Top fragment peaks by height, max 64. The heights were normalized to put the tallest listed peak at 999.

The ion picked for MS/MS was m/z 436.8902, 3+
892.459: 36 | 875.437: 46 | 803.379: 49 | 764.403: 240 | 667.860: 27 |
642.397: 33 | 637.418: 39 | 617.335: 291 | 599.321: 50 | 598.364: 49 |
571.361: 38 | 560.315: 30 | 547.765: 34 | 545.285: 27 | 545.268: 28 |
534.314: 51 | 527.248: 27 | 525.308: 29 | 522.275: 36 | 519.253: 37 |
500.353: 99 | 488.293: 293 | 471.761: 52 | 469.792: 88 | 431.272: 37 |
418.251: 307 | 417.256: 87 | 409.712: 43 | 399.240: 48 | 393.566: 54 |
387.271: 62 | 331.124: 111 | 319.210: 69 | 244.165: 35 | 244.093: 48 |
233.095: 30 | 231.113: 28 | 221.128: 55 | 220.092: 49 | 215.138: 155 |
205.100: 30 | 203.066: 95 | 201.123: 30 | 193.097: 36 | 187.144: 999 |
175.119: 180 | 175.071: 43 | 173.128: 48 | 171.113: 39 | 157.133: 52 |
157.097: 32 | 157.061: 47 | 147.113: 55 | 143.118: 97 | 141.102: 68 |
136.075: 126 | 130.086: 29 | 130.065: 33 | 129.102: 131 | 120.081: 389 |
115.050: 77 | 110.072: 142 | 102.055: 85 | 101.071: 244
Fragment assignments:
ion	m/z
y1 +R	175.119
y2 +K(+114.04)	417.256
y3 +A	488.293
y4 +E	617.335
y5 +F	764.403
y6 +Q	892.459
y8 2+ +SD	547.765
b2 +TL	215.138
y4-H2O	599.321
y6-NH3	875.437
b5-H2O	527.248
a2	187.144
internal LS-CO	173.128
internal SD-CO	175.071
internal LS	201.123
internal SD	203.066
internal DQ	244.093
internal SDQ	331.124
imm(Q)	101.071
imm(E)	102.055
imm(F)	120.081
Sequences that fit:
* TLSDQFEAK(+114.04)R: high
Molecular formula: C55H89N17O20; Calculated monoisotopic mass: 1307.6470 Da; Cleavages seen: 7 of 9; Observed mass: 1307.649 Da; Order not fixed by the main ion series: T1-L2, S3-D4

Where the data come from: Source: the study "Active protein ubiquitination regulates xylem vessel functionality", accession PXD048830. Derived from Arabidopsis thaliana. The sample: material: seedling; treatment: dexamethasone (DEX); dose: 10 uM; time: 6 h; medium: Murashige and Skoog medium; extract: ubiquitin remnant (K-ε-GG) peptide immunoprecipitation. Proteolysis: trypsin. Tandem mass spectra were obtained on Q Exactive Plus by means of HCD fragmentation.